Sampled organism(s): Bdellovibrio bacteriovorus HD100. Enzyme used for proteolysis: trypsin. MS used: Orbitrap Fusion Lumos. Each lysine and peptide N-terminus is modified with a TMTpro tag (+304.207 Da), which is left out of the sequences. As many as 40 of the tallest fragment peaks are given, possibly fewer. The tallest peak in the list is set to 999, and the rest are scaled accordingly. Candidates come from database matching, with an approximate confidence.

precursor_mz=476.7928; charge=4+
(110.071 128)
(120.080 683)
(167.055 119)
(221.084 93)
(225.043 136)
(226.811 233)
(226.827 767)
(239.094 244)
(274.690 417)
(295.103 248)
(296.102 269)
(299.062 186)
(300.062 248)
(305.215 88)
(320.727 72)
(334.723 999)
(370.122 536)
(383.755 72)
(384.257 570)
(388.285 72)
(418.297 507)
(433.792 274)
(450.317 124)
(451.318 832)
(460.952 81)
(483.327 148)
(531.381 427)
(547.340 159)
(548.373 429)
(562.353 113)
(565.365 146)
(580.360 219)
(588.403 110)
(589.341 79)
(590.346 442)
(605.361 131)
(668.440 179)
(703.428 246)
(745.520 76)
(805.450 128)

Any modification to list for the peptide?
No modifications to list.

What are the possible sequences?
IIHVVVEDFPK (firm, 99%)

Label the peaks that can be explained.
y1 +K at 451.32; y2 +P at 548.37; y2++ at 274.69; b1 +I at 418.30; b2 +I at 531.38; b3 +H at 668.44; b3++ at 334.72; b4++ +V at 384.26; b5++ +V at 433.79; b6++ +V at 483.33; b8++ +ED at 605.36; immonium H at 110.07; immonium F at 120.08; whole tag at 305.22

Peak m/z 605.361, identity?
m/z 605.361 is identified as b8++, representing the first 8 residues (IIHVVVED), charge 2+.

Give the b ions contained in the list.
b1, b2, b3, b4, b5, b6 and b8.